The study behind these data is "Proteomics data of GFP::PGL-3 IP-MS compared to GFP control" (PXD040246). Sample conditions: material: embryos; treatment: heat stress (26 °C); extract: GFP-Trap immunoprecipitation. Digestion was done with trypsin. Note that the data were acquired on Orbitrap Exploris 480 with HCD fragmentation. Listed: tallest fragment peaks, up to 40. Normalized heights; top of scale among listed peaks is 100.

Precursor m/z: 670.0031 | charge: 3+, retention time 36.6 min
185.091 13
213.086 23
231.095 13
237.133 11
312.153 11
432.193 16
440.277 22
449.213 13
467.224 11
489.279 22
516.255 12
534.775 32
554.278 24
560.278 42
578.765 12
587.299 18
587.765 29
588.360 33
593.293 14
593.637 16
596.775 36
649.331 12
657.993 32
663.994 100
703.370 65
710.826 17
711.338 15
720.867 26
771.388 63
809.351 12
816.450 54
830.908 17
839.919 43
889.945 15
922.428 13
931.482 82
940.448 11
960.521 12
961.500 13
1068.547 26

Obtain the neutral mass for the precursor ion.
In daltons, 2006.987, from (m/z − 1.00728) × 3.

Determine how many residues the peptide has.
17 residues in total.

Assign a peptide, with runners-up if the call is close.
* ETVHTVC(+57.02)LHDIDVINSR (prob. 0.99)

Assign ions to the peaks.
213.086 is b2-H2O | 231.095 is b2 | 237.133 is int. VH | 312.153 is b3-H2O | 449.213 is b4-H2O | 467.224 is b4 | 489.279 is y4 | 534.775 is y9 2+ | 560.278 is y14 3+ | 587.765 is b10-H2O 2+ | 596.775 is b10 2+ | 649.331 is b6-H2O | 663.994 is precursor-H2O 3+ | 703.370 is y6 | 710.826 is b12 2+ | 720.867 is y12 2+ | 771.388 is y13 2+ | 809.351 is b7-H2O | 816.450 is y7 | 830.908 is y14-H2O 2+ | 839.919 is y14 2+ | 922.428 is b8-H2O | 931.482 is y8 | 940.448 is b8 | 1068.547 is y9